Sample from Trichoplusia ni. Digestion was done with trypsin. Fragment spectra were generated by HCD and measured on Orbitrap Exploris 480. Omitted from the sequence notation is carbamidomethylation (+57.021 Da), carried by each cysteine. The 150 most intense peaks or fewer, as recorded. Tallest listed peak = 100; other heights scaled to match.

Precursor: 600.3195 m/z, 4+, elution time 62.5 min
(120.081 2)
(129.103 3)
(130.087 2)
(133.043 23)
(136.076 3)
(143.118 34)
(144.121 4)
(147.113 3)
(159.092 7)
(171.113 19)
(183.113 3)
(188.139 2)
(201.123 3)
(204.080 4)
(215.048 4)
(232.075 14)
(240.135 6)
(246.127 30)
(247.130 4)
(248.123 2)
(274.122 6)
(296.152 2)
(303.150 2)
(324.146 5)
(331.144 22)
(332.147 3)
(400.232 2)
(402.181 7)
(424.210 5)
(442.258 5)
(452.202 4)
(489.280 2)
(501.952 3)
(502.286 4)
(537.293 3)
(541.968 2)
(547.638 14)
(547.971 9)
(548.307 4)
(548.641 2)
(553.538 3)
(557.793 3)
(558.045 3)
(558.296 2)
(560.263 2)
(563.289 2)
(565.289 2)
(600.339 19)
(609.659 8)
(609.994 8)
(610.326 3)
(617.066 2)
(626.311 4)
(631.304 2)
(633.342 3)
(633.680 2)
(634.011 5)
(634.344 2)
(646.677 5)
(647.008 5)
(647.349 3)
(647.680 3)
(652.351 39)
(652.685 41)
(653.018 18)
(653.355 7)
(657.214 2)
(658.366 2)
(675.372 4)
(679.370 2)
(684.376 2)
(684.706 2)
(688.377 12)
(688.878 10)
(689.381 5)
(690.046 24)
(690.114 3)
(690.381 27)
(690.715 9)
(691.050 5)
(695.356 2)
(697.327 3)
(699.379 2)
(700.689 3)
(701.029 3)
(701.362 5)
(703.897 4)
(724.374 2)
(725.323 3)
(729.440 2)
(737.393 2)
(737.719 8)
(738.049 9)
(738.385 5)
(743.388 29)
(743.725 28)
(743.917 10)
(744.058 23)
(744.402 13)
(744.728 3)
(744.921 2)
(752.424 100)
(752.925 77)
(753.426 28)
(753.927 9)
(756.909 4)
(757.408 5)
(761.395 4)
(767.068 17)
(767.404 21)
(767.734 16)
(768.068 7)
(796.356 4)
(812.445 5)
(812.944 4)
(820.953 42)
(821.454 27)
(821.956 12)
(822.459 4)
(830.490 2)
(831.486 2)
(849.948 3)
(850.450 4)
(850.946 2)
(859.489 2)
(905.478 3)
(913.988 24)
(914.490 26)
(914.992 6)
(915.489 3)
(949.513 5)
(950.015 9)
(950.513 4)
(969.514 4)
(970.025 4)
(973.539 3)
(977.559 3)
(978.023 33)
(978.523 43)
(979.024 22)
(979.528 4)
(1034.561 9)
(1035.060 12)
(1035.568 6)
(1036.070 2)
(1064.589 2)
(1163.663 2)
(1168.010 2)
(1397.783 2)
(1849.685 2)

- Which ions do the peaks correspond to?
  120.081: imm(F)
129.103: y1-H2O
130.087: y1-NH3
133.043: imm(C(cam))
143.118: a2
144.121: a2 iso1
147.113: y1
159.092: imm(W)
171.113: b2
183.113: int. TV-H2O
201.123: int. TV
204.080: int. AC-CO
232.075: int. AC
246.127: int. CI-CO
247.130: int. CI-CO iso1
274.122: int. CI
296.152: int. WH-CO
303.150: a3
324.146: int. WH
331.144: b3
332.147: b3 iso1
402.181: int. ACIG
452.202: int. GAWH
489.280: y9^2+
501.952: y14^3+
502.286: y14^3+ iso1
547.638: y15^3+
547.971: y15^3+ iso1
548.307: y15^3+ iso2
548.641: y15^3+ iso3
557.793: y20^4+
558.045: y20^4+ iso1
558.296: y20^4+ iso2
609.659: y16^3+
609.994: y16^3+ iso1
610.326: y16^3+ iso2
633.342: y17^3+
633.680: y17^3+ iso1
634.011: y17^3+ iso2
634.344: y17^3+ iso3
652.351: y18^3+
652.685: y18^3+ iso1
653.018: y18^3+ iso2
653.355: y18^3+ iso3
690.046: y19^3+
690.381: y19^3+ iso1
690.715: y19^3+ iso2
691.050: y19^3+ iso3
703.897: y13^2+
729.440: y7
743.388: y20^3+
743.725: y20^3+ iso1
743.917: y14-NH3^2+
744.058: y20^3+ iso2
752.424: y14^2+
752.925: y14^2+ iso1
753.426: y14^2+ iso2
753.927: y14^2+ iso3
767.068: y21^3+
767.404: y21^3+ iso1
767.734: y21^3+ iso2
768.068: y21^3+ iso3
812.445: y15-NH3^2+
812.944: y15-NH3^2+ iso1
820.953: y15^2+
821.454: y15^2+ iso1
821.956: y15^2+ iso2
822.459: y15^2+ iso3
830.490: y8
831.486: y8 iso1
905.478: y16-NH3^2+
913.988: y16^2+
914.490: y16^2+ iso1
914.992: y16^2+ iso2
915.489: y16^2+ iso3
949.513: y17^2+
950.015: y17^2+ iso1
950.513: y17^2+ iso2
969.514: y18-NH3^2+
977.559: y9
978.023: y18^2+
978.523: y18^2+ iso1
979.024: y18^2+ iso2
979.528: y18^2+ iso3
1034.561: y19^2+
1035.060: y19^2+ iso1
1035.568: y19^2+ iso2
1036.070: y19^2+ iso3
1064.589: y10
1163.663: y11

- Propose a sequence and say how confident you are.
  VACIGAWHPSRVSFTVARAGQK (confident, 99%)